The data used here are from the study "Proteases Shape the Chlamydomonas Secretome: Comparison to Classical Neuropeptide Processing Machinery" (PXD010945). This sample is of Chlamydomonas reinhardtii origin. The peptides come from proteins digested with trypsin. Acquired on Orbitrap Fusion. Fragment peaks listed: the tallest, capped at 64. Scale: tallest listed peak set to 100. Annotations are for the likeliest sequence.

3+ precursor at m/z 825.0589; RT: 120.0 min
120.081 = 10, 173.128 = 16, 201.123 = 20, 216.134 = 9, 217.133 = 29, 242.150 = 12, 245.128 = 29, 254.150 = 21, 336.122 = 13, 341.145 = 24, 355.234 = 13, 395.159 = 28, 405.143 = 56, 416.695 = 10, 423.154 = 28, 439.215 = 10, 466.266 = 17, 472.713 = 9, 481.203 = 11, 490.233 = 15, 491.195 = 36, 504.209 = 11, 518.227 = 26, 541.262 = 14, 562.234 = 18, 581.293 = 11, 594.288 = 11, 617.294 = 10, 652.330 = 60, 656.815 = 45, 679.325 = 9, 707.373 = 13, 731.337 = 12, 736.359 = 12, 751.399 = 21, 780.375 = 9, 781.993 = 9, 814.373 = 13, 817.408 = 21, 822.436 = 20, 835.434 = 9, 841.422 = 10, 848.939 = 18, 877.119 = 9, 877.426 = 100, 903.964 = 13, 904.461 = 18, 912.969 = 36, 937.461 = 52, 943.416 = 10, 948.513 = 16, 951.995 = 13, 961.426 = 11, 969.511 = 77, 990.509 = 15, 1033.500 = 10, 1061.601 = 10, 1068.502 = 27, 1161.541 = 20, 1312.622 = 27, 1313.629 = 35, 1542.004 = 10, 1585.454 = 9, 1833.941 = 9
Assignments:
466.266,y4
581.293,y5
652.330,y6
751.399,y7
822.436,y8
937.461,y9
1068.502,y10
1312.622,y12
656.815,y12++
201.123,b2
541.262,b5
817.408,b7
1161.541,b10
173.128,a2
242.150,int. AVA
341.145,int. PDQ
491.195,int. PFMD
504.209,int. PDQY
562.234,int. PFMDA
617.294,int. PDQYL
731.337,int. PDQYLN
120.081,imm. F
1313.629,y12 isotope
Interpretation: VTPDQYLNTEPFMDAVADTFAK
Match confidence: very high
Monoisotopic mass: 2472.1519 Da | Matched intensity: 41% | Backbone bonds with an ion: 11 of 21 | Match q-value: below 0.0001 | Neutral mass: 2472.155 Da | Order taken from the database: V1-T2, P3-Q5, Y6-L7, N8-E10, P11-F12, T19-K22